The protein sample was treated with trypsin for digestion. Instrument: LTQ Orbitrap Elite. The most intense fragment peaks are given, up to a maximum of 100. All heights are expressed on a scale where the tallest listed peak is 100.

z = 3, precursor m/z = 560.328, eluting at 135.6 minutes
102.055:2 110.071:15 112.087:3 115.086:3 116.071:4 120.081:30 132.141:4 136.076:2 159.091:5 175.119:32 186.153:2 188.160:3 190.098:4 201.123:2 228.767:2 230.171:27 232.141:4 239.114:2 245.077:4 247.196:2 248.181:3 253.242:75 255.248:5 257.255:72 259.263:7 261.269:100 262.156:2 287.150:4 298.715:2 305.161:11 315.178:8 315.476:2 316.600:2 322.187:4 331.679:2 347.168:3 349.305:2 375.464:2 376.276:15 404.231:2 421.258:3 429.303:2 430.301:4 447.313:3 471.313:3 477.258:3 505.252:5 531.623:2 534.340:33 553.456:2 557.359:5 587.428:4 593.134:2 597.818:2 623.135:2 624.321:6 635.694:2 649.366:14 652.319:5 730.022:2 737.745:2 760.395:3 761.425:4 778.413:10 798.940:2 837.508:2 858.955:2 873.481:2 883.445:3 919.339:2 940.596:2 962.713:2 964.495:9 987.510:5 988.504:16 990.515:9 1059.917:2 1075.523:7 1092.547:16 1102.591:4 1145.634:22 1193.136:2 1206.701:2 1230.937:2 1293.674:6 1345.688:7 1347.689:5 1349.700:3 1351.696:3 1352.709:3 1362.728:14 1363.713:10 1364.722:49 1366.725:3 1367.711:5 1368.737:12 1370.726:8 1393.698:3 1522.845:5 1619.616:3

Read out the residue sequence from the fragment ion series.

The precursor m/z of 560.328 at charge 3+ translates to a neutral mass of 1677.962 Da.

Take water plus a proton (19.018) as the start and read the y series from the C-terminus:
y1 175.119: +156.101 = R
y2 322.187: +147.068 = F
y3 421.258: +99.071 = V
y4 534.340: +113.082 = L/I
y5 649.366: +115.026 = D
y6 778.413: +129.047 = E
y7 964.495: +186.082 = W
y8 1092.547: +128.052 = Q
Gap between the last y ion and the whole peptide (MH+): 586.42 = K(+229.16) with the terminal +229.16

The b ions, taken from the N-terminus, build up from a proton (1.007):
b1 587.428: +586.421 = K(+229.16) with the terminal +229.16
b? 1145.634: +558.206 = a gap, left open

Match = (+229.16)-K(+229.16)QWEDLVFR, mass (calc.) = 1677.961 Da. Note that the steps do not separate L from I.

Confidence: 0.99
Fragment annotation: 175.119 y1 +R | 322.187 y2 +F | 421.258 y3 +V | 534.340 y4 +L | 649.366 y5 +D | 778.413 y6 +E | 964.495 y7 +W | 1092.547 y8 +Q | 587.428 b1 +(+229.16)-K(+229.16) | 1145.634 b5 | 305.161 y2-NH3 | 404.231 y3-NH3 | 760.395 y6-H2O | 1075.523 y8-NH3 | 102.055 Imm-E | 112.087 Imm-R-NH3 | 120.081 Imm-F | 159.091 Imm-W | 230.171 cleaved tag